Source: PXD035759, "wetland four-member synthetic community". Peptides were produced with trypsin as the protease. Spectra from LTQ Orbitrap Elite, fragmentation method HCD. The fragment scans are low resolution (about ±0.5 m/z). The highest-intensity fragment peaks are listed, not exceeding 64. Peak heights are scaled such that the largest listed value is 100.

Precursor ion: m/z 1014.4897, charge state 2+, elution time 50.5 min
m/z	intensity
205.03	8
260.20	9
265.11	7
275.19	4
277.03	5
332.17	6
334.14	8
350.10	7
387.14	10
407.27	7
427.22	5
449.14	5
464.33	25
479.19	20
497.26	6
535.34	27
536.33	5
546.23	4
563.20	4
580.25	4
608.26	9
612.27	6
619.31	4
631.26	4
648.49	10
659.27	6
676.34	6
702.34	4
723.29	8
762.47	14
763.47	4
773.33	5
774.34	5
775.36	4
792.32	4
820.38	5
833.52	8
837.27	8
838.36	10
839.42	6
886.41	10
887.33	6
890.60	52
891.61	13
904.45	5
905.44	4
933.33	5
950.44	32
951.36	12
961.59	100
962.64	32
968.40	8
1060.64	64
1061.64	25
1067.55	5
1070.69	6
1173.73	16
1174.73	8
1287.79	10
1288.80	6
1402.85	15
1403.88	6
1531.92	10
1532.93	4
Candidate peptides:
1) EYGM(+15.99)EDNLVAGANIAGFLK: confident, 99%
Formula: C89H138N22O30S | Mass error: -1.1 ppm | Explained intensity: 80% | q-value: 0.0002 | Protein match: Glutamate dehydrogenase (Ccel_2430, B8I5M4) | Protein's organism: Ruminiclostridium cellulolyticum | Neutral mass: 2026.965 Da | Order taken from the database: E1-G3, L18-K19
Peak labels: 260.20 = y2, 265.11 = a2, 275.19 = b2-18, 332.17 = b3-18, 350.10 = b3, 407.27 = y3, 464.33 = y4, 479.19 = b4-18, 497.26 = b4, 535.34 = y5, 536.33 = y5+i, 608.26 = b5-18, 648.49 = y6, 723.29 = b6-18, 762.47 = y7, 763.47 = y7+i, 833.52 = y8, 837.27 = b7-18, 838.36 = b7-17, 839.42 = b7-17+i, 890.60 = y9, 891.61 = y9+i, 950.44 = b8-18, 961.59 = y10, 962.64 = y10+i, 968.40 = b8, 1060.64 = y11, 1061.64 = y11+i, 1067.55 = b9, 1173.73 = y12, 1174.73 = y12+i, 1287.79 = y13, 1288.80 = y13+i, 1402.85 = y14, 1403.88 = y14+i, 1531.92 = y15, 1532.93 = y15+i